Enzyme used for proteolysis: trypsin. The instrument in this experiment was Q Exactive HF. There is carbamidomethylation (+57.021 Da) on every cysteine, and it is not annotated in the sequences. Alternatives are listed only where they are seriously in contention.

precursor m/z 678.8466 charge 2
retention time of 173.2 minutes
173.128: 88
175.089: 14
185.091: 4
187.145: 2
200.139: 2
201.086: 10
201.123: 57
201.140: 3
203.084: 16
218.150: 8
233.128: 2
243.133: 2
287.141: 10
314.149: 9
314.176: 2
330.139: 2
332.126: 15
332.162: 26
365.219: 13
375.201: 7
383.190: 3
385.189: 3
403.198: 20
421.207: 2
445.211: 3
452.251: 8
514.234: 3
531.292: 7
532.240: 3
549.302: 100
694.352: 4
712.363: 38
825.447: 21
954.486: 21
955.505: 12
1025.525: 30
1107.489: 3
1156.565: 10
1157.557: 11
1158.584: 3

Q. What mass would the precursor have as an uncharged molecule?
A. Take the m/z, subtract 1.00728, multiply what remains by 2, and you get 1355.679 Da.

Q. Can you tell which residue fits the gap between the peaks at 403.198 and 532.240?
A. The match is glutamate (E): gap 129.042, residue mass 129.043.

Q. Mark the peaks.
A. 218.15 y(2), 365.22 y(3), 452.25 y(4), 549.30 y(5), 712.36 y(6), 825.45 y(7), 954.49 y(8), 1025.53 y(9), 1156.57 y(10), 201.12 b(2), 332.16 b(3), 403.20 b(4), 532.24 b(5), 200.14 y(2)-H2O, 531.29 y(5)-H2O, 694.35 y(6)-H2O, 314.15 b(3)-H2O, 385.19 b(4)-H2O, 514.23 b(5)-H2O, 173.13 a(2), 175.09 int(MA-CO), 185.09 int(PS), 201.09 int(AE), 203.08 int(MA), 243.13 int(EL), 332.13 int(MAE), 445.21 int(LMAE)

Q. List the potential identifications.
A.
* SLMAELYPSFAK [0.99]

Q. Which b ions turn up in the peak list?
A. b2, b3, b4 and b5.

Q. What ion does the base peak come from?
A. At m/z 549.302: y(5), corresponding to the last 5 residues (PSFAK), charge 1+.